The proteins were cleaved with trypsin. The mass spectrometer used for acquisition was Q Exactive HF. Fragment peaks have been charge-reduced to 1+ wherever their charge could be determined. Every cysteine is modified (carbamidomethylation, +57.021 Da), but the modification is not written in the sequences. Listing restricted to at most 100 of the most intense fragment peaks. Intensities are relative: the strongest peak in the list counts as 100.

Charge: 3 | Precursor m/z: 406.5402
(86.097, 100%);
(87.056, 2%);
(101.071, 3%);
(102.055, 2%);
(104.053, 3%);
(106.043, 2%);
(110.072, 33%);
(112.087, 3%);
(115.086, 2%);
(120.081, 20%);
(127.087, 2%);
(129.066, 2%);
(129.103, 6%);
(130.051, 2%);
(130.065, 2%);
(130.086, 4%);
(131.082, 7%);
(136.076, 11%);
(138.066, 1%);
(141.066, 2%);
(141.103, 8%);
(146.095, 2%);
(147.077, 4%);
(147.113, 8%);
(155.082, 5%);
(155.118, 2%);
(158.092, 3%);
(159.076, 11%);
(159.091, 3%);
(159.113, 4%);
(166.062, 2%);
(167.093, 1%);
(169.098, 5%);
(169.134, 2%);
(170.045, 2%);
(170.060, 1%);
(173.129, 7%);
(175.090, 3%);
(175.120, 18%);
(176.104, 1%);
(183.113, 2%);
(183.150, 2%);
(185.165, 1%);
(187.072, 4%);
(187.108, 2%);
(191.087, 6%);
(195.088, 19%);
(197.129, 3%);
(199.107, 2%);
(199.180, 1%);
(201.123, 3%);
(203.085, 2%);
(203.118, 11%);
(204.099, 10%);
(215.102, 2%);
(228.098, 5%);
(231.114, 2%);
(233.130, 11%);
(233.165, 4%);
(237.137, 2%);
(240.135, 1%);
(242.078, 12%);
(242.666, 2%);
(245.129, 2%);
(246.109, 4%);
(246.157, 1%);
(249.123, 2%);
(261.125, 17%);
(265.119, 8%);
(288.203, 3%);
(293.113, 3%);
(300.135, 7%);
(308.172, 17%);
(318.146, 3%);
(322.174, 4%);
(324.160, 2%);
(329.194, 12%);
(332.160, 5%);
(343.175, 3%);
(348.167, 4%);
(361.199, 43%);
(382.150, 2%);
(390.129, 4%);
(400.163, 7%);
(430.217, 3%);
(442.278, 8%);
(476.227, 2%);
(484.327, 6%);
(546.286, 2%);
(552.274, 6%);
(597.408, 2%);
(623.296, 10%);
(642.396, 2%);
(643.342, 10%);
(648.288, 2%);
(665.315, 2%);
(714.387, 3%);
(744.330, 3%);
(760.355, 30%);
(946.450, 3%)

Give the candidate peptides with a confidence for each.
LSASVHFDWR
P(correct): 99%

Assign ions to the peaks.
86.097 -> imm. L/I, 361.199 -> y2, 110.072 -> imm. H, 760.355 -> y5, 120.081 -> imm. F, 175.120 -> y1, 159.076 -> internal SA, 623.296 -> y4, 173.129 -> a2, 131.082 -> internal SA-CO, 400.163 -> internal HFD, 169.098 -> internal SV-H2O, 228.098 -> internal SAS-H2O, 246.109 -> internal SAS, 159.113 -> internal SV-CO, 159.091 -> imm. W, 201.123 -> b2, 946.450 -> y7, 112.087 -> imm. R-NH3, 430.217 -> y6++, 158.092 -> y1-NH3, 183.113 -> b2-H2O, 187.108 -> internal SV, 476.227 -> y3, 141.066 -> internal SA-H2O, 237.137 -> internal VH